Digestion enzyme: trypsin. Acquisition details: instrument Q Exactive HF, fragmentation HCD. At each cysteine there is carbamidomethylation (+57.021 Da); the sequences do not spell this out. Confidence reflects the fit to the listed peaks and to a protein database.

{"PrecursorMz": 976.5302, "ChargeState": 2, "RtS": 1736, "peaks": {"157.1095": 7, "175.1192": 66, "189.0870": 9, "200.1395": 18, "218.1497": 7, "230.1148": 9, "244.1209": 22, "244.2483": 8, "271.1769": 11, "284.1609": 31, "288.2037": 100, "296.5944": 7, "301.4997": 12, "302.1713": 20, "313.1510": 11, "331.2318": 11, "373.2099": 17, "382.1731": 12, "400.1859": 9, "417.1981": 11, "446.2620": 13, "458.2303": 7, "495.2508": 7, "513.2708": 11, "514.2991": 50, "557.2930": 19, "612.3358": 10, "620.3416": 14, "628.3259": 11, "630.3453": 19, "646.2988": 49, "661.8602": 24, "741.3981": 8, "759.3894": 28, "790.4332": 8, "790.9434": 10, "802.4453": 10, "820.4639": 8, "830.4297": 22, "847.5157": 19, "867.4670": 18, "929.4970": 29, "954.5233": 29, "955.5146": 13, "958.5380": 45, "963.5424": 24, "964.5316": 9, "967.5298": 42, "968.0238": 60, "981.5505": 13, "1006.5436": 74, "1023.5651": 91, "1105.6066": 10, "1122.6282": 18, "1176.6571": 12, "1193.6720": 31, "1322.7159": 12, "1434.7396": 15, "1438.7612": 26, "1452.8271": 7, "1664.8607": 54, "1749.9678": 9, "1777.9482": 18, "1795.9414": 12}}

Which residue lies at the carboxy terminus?
The residue is arginine (R).

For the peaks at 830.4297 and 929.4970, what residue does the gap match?
They sit 99.0673 apart, and that matches valine (V) (residue mass 99.0684).

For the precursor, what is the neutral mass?
First m/z − 1.00728, then × 2: 1951.046 Da.

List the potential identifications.
1) TSLAKEEAVPAGAGRPEIR | 0.99

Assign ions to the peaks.
y2 at 288.2037, y10 at 1023.5651, y10-17 at 1006.5436, y1 at 175.1192, parent-17^2 at 968.0238, b17 at 1664.8607, y4 at 514.2991, parent-18^2 at 967.5298, y12 at 1193.6720, b3-18 at 284.1609, b9 at 929.4970, b7 at 759.3894, b15 at 1438.7612, y13^2 at 661.8602, b8 at 830.4297, b3 at 302.1713, b6 at 630.3453, internal-AK at 200.1395, b18 at 1777.9482, y11 at 1122.6282, b4 at 373.2099, y14-17 at 1434.7396, y13 at 1322.7159, y12-17 at 1176.6571, y2-17 at 271.1769, b6-18 at 612.3358, y11-17 at 1105.6066, b2 at 189.0870, y15^2 at 790.4332, y1-18 at 157.1095

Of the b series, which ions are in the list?
b2, b3, b4, b6, b7, b8, b9, b15, b17 and b18.

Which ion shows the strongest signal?
The signal at m/z 288.2037 is annotated y2: the last 2 residues (IR), charge 1+.